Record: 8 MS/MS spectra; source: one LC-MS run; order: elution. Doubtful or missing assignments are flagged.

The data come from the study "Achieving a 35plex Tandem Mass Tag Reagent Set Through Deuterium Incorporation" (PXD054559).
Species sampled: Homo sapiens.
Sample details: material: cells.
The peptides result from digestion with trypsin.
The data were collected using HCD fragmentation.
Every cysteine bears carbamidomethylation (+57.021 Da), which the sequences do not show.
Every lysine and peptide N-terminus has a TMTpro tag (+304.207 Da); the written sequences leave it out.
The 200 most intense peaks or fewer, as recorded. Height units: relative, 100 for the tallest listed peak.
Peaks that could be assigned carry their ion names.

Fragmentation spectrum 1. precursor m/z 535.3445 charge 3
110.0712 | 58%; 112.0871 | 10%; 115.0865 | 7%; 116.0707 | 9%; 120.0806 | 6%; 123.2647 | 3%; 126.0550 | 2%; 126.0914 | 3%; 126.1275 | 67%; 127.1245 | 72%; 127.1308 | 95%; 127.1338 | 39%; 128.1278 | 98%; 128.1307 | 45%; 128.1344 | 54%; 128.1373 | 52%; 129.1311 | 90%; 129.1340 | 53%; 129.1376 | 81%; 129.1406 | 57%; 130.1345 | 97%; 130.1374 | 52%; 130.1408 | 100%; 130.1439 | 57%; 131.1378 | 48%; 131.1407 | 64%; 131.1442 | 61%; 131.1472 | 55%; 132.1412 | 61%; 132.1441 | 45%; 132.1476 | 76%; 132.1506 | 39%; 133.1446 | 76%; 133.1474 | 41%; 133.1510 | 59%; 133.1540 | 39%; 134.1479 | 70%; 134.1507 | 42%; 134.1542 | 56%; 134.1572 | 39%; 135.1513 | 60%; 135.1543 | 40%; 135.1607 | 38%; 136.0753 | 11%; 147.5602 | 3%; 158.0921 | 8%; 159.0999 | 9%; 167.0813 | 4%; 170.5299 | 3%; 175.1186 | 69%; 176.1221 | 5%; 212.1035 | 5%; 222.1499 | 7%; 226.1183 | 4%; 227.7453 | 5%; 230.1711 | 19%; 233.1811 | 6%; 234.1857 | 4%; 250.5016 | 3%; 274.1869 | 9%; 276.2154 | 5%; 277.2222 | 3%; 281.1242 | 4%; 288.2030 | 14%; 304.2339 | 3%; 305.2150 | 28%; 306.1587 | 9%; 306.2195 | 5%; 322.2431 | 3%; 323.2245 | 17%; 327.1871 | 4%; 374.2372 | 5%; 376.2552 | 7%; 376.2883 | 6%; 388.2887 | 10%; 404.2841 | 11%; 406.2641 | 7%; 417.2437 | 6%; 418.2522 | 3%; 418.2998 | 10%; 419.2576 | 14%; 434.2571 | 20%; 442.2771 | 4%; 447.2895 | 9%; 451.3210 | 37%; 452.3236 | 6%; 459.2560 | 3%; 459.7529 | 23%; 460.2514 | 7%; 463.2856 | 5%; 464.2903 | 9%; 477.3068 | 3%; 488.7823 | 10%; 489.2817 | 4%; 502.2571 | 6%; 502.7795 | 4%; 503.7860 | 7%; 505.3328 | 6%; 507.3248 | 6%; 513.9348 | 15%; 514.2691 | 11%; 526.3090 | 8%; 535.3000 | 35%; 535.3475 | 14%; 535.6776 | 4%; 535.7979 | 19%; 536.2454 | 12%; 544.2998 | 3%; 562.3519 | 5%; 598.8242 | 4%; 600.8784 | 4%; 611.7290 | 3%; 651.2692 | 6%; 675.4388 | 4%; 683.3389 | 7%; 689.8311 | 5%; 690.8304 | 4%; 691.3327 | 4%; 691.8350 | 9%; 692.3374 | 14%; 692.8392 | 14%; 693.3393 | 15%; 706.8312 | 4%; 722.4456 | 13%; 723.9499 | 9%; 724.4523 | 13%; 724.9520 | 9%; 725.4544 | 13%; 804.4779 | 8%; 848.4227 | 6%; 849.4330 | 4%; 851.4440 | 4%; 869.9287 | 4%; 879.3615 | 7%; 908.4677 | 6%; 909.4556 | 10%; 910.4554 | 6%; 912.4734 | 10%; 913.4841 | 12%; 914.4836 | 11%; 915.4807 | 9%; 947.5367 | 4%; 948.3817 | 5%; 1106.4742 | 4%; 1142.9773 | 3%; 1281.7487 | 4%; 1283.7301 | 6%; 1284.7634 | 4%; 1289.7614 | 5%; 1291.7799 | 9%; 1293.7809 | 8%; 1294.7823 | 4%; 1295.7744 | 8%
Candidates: no confident match

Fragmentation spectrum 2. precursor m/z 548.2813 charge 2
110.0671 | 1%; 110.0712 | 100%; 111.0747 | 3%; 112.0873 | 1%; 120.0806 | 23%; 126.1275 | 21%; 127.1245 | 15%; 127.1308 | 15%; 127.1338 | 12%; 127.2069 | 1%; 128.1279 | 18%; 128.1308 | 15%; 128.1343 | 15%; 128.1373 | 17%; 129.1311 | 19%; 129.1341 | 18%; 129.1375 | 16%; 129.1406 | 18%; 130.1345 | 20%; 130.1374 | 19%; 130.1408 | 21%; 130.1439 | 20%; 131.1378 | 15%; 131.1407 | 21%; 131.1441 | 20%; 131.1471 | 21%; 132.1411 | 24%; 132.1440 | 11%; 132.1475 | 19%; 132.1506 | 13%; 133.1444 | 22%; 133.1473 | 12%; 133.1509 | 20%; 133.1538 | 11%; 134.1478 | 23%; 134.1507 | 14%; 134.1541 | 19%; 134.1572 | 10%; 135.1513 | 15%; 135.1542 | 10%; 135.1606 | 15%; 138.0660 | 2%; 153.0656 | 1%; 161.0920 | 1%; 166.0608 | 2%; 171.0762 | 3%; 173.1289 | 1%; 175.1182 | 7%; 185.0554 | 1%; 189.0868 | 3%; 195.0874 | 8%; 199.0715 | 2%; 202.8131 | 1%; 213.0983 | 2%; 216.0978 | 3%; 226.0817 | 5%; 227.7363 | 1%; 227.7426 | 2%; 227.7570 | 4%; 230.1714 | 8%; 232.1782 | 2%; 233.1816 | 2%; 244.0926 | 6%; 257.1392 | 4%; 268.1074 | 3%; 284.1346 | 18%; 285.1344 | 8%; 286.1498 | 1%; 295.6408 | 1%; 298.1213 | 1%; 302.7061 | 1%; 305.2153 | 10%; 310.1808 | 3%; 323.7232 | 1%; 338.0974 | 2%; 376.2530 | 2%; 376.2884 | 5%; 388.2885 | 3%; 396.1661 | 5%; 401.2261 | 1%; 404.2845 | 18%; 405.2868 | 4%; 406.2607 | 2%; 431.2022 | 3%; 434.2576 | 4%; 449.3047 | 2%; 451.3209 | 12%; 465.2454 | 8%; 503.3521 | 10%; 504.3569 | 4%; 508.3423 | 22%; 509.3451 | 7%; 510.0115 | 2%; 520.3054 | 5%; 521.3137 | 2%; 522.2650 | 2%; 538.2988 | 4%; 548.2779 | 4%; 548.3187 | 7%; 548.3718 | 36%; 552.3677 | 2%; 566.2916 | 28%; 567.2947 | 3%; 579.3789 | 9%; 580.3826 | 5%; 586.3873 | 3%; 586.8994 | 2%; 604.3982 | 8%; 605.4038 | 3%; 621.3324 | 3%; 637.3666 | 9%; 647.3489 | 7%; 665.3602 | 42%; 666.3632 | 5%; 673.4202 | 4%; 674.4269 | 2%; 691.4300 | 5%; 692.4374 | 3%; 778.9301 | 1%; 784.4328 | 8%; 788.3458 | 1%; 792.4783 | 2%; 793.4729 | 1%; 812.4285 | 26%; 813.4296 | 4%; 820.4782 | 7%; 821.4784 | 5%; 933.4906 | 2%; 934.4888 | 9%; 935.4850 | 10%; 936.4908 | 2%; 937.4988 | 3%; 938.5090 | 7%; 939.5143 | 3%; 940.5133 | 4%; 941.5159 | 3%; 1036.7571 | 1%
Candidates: unknown

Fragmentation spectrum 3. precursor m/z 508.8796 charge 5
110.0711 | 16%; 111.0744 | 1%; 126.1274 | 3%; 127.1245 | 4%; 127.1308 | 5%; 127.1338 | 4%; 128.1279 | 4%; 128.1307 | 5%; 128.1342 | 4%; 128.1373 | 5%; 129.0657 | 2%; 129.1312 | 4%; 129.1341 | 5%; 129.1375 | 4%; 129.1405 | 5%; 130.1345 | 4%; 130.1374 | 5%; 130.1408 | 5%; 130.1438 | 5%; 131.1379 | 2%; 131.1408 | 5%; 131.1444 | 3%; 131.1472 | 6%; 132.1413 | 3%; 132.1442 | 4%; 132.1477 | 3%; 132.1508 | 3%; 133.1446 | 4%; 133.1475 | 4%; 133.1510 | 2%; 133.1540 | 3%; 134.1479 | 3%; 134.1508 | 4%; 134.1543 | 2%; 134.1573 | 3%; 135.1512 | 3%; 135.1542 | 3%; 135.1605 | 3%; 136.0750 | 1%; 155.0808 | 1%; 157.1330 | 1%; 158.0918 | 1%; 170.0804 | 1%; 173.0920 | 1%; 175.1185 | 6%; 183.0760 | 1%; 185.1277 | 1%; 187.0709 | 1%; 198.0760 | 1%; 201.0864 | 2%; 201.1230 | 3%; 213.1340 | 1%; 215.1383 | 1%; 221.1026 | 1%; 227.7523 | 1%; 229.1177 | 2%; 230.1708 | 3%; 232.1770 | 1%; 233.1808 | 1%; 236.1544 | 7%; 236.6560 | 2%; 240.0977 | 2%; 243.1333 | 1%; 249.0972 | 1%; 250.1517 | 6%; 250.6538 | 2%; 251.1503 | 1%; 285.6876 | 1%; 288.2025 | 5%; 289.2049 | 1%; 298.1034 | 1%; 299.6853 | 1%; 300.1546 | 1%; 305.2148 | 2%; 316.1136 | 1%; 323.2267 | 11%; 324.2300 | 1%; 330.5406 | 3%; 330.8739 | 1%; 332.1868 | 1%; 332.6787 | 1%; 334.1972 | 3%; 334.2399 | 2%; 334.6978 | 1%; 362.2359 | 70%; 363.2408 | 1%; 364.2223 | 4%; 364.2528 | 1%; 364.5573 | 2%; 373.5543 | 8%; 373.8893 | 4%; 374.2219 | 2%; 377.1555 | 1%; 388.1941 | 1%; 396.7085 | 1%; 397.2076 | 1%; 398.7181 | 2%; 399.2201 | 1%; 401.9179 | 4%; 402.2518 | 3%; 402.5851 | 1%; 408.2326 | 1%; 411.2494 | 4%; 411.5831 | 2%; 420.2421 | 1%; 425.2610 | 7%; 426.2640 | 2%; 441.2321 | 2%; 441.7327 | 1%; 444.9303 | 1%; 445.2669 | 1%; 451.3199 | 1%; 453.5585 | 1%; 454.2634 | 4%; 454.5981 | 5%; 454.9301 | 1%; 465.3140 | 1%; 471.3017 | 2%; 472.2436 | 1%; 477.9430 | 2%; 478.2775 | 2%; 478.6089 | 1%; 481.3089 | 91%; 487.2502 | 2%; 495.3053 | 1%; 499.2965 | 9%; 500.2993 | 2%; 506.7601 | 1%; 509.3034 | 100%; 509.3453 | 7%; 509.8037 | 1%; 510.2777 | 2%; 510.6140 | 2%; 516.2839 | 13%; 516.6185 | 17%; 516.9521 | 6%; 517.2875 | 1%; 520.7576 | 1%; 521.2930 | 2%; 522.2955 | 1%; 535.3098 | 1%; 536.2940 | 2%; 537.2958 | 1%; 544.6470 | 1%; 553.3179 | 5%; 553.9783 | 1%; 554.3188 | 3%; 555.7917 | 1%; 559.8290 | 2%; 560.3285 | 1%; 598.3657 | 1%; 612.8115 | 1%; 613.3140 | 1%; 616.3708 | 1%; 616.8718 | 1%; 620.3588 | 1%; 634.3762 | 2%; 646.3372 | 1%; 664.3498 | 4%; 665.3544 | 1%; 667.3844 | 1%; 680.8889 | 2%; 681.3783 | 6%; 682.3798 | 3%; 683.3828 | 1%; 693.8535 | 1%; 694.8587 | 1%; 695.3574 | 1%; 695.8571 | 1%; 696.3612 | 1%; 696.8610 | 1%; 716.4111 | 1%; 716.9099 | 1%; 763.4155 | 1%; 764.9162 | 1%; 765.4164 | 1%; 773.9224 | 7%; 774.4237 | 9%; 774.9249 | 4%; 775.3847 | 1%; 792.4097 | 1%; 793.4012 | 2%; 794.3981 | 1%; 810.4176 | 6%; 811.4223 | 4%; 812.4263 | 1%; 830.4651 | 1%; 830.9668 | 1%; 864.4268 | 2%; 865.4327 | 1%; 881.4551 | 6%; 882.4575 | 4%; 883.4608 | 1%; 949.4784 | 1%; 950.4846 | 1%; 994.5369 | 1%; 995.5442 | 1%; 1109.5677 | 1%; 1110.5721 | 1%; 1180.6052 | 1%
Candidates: unidentified

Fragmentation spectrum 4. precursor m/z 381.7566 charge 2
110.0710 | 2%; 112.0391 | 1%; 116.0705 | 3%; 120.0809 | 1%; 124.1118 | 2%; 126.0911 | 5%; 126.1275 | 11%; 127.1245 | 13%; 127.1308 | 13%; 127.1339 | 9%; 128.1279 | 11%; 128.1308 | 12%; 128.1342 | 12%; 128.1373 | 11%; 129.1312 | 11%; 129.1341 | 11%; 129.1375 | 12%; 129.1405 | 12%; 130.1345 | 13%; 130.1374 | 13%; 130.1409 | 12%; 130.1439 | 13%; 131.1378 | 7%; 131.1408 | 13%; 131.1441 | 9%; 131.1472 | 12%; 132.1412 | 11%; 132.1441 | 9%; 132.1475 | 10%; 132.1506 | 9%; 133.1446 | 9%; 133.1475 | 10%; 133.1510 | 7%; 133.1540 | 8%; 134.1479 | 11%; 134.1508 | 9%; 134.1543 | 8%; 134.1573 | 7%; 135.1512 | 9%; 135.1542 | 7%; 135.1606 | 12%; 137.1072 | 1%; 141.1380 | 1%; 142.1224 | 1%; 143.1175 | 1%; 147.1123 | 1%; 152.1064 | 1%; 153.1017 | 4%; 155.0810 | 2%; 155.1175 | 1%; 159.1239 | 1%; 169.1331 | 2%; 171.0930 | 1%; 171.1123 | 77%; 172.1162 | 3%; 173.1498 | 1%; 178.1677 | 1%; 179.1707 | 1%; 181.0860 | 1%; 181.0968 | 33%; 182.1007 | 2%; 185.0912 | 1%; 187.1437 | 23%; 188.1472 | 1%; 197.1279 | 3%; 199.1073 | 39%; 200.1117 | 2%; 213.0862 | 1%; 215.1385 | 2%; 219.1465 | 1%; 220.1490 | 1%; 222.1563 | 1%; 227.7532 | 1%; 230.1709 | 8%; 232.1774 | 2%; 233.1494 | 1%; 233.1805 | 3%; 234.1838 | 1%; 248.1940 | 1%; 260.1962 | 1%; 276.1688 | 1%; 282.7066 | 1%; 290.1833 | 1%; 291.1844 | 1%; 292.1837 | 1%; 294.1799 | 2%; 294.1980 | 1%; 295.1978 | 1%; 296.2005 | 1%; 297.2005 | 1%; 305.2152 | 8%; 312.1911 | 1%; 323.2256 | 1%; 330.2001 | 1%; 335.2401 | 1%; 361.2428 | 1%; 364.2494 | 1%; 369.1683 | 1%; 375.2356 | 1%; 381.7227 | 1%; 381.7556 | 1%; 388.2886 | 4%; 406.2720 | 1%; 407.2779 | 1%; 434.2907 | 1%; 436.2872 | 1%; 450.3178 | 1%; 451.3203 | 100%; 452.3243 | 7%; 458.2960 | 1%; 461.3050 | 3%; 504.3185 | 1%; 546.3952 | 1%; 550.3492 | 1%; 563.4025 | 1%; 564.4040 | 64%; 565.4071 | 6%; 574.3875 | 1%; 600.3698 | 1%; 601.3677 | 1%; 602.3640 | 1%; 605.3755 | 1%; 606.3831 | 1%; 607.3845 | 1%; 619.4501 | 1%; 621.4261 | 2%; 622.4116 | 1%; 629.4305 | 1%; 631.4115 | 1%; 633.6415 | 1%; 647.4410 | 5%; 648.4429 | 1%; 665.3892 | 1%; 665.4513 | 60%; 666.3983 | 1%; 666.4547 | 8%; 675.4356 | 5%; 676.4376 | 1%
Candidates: unidentified

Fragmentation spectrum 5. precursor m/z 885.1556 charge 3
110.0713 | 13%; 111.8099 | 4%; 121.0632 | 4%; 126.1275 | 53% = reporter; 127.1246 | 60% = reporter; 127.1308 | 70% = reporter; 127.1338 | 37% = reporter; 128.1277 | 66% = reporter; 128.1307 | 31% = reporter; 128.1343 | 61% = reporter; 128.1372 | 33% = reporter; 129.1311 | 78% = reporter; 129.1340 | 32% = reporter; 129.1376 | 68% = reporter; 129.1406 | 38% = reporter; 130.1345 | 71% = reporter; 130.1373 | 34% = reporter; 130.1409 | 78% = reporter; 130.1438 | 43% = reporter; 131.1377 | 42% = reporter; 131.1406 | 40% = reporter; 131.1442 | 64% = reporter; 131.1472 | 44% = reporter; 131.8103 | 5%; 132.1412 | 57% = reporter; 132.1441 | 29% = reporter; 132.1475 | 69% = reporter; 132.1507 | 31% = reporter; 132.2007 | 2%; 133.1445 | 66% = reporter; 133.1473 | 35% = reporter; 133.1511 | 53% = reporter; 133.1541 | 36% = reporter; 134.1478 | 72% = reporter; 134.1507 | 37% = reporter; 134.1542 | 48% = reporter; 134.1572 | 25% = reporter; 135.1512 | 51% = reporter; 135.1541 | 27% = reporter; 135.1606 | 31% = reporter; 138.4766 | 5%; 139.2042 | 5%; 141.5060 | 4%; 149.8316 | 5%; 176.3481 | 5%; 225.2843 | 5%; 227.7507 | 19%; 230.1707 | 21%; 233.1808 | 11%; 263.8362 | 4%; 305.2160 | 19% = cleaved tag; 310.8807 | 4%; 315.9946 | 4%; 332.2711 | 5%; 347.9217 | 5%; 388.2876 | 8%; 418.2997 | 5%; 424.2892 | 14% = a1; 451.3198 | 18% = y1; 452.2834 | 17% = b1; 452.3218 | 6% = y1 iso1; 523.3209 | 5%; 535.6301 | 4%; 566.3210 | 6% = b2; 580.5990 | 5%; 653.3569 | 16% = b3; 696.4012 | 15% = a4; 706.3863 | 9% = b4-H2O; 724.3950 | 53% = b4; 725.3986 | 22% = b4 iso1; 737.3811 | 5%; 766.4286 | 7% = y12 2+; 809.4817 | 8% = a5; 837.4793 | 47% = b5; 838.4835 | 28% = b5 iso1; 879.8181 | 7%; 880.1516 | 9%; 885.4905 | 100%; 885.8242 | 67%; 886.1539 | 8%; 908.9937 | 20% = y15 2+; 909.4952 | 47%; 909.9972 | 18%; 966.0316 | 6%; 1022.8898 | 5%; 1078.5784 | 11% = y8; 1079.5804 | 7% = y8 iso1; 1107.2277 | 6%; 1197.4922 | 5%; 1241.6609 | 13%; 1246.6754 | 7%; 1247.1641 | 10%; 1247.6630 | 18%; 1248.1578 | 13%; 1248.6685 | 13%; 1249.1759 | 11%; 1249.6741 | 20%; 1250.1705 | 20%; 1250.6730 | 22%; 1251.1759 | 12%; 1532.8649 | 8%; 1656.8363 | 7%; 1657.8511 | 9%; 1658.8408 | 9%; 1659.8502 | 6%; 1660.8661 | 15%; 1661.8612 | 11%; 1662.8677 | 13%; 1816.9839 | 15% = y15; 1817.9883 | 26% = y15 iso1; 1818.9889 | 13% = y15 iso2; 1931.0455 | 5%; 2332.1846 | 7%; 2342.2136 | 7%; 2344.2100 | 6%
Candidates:
- FNSAIPSTPSIRPNGTSGNK, strong
PTMs: only the fixed ones; Formula: C103[13C]14H191N29[15N]4O36; Protein: Cytoskeleton-associated protein 2-like (CKAP2L, Q8IYA6); Order not fixed by the main ion series: P6-T8, P9-R12, P13-N19

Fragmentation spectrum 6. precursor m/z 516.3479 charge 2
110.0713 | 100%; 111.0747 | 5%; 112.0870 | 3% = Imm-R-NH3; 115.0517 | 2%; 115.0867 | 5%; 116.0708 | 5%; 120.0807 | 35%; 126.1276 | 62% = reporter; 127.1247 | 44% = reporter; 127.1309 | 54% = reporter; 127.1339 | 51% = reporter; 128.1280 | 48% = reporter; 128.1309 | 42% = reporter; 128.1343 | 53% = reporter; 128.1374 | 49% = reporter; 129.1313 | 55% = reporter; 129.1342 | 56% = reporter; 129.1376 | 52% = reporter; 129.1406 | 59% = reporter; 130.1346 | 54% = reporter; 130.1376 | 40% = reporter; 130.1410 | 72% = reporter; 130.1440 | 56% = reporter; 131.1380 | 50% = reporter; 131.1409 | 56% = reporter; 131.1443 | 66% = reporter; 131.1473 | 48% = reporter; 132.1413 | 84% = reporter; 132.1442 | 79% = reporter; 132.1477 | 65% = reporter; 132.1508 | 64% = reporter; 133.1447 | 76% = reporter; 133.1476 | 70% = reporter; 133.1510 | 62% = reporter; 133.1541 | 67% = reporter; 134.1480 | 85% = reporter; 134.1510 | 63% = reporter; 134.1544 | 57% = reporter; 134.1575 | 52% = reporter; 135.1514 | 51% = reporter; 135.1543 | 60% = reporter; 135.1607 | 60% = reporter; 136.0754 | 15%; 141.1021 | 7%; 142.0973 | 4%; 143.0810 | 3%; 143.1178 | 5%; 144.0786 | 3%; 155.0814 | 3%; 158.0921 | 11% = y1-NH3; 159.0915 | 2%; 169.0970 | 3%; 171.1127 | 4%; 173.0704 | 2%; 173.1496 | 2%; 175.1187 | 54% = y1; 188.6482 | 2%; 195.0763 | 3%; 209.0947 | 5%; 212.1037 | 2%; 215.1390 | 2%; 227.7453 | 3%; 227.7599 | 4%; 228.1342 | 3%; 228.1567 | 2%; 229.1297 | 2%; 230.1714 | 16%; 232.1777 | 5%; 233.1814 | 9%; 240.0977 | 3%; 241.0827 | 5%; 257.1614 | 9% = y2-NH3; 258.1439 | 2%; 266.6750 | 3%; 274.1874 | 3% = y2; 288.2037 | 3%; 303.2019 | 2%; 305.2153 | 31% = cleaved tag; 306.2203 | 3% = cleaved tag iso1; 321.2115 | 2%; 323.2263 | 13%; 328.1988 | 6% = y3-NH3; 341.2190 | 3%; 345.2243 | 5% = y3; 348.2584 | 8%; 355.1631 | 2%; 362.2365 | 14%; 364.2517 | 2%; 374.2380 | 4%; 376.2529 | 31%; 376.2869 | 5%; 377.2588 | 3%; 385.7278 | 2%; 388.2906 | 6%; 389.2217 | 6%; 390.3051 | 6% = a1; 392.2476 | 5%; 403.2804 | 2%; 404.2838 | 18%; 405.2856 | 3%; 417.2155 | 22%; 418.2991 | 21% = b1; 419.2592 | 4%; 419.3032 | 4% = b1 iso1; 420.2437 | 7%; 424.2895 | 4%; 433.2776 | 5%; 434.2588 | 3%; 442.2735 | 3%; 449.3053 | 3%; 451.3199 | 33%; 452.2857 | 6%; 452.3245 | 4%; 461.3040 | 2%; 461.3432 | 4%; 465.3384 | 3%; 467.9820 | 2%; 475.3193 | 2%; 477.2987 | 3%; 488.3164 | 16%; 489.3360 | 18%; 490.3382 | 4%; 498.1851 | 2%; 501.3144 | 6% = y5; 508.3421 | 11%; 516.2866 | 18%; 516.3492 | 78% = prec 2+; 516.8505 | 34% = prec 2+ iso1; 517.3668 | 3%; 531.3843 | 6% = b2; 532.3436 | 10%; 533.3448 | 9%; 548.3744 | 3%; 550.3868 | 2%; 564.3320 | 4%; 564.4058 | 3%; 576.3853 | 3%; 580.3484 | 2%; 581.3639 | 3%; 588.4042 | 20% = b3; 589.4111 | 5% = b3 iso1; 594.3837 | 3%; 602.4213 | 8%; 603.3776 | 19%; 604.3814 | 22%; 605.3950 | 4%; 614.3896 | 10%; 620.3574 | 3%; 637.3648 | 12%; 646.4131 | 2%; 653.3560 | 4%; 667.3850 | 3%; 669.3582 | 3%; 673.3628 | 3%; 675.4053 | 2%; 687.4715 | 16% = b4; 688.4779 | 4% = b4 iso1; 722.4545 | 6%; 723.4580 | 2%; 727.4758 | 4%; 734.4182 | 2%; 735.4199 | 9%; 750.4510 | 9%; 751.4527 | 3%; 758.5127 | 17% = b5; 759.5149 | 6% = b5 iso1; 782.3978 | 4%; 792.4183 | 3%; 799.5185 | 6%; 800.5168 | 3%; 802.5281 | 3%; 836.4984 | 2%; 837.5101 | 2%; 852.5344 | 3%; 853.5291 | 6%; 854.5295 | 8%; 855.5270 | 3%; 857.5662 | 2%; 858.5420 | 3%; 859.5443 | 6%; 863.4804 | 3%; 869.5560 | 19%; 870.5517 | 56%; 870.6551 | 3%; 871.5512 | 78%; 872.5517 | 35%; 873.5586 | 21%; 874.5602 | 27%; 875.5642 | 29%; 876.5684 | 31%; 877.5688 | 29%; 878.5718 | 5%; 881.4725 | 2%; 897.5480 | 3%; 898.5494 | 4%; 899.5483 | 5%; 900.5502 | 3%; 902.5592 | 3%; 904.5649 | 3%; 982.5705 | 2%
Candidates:
- LLGVAVR, moderate

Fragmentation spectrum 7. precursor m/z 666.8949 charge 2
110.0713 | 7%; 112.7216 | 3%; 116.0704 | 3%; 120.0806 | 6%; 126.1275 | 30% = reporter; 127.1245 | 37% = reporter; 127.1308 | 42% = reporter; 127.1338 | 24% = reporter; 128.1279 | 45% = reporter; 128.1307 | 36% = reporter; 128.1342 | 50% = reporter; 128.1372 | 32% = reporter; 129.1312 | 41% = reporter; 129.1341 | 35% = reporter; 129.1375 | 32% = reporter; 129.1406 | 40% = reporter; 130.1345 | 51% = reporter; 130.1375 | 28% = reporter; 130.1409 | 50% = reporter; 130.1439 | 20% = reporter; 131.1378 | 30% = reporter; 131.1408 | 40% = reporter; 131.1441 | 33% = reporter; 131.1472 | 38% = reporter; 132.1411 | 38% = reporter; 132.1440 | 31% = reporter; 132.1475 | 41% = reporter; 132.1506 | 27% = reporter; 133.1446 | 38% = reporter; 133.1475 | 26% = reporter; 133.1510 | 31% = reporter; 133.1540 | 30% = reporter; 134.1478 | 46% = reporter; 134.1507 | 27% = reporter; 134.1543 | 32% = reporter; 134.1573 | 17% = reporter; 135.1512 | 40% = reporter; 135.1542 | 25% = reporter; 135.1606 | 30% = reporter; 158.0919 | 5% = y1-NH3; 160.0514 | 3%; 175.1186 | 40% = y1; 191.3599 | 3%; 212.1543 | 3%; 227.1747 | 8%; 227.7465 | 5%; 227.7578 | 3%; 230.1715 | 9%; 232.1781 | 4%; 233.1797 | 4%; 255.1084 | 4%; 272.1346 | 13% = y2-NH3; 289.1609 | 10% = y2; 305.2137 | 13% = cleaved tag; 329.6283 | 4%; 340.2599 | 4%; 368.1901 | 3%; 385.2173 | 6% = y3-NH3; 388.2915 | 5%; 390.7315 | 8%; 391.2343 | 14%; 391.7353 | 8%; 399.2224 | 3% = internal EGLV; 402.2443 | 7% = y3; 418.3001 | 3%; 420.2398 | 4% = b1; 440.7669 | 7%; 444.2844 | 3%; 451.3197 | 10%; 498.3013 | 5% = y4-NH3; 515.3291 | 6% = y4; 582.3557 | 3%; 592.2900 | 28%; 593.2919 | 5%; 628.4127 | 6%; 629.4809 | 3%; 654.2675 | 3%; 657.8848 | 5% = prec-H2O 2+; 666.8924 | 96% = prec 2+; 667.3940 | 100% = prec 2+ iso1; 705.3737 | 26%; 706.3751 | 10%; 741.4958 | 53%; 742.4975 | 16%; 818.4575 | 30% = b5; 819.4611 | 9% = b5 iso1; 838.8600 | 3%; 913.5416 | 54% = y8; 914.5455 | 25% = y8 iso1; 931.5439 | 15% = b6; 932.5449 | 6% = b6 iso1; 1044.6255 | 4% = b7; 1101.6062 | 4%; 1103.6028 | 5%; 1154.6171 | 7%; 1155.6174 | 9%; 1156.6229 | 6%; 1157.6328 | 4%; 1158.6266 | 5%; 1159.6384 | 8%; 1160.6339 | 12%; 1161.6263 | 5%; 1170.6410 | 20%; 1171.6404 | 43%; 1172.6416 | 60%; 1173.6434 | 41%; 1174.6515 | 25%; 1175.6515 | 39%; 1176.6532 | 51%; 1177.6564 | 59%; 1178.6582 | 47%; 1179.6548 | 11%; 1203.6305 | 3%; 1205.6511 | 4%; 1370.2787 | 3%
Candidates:
- DEGLVLLNR, weak
- DEGVLLLNR, very weak

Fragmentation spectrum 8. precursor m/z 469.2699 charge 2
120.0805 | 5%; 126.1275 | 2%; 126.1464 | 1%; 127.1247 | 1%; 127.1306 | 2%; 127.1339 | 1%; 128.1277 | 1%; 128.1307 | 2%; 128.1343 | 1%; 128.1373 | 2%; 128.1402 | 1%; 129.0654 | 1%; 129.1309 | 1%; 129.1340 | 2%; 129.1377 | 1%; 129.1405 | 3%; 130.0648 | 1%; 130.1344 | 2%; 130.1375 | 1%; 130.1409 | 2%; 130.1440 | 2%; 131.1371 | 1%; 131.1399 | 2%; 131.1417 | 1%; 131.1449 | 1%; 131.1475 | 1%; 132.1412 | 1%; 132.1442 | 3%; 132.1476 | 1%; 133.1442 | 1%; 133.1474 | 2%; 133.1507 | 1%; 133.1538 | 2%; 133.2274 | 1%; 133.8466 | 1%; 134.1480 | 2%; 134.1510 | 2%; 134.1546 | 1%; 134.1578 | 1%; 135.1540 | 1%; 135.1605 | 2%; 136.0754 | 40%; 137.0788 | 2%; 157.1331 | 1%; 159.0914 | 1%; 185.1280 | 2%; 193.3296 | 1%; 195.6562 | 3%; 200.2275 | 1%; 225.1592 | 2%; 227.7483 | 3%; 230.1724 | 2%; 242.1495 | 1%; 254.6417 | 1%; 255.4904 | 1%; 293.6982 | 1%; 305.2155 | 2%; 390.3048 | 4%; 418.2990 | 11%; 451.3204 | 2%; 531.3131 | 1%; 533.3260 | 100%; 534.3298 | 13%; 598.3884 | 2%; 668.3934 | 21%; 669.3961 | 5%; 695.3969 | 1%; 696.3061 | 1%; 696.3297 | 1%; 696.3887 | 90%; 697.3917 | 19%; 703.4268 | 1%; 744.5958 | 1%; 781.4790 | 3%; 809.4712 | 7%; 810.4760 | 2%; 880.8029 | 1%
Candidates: unknown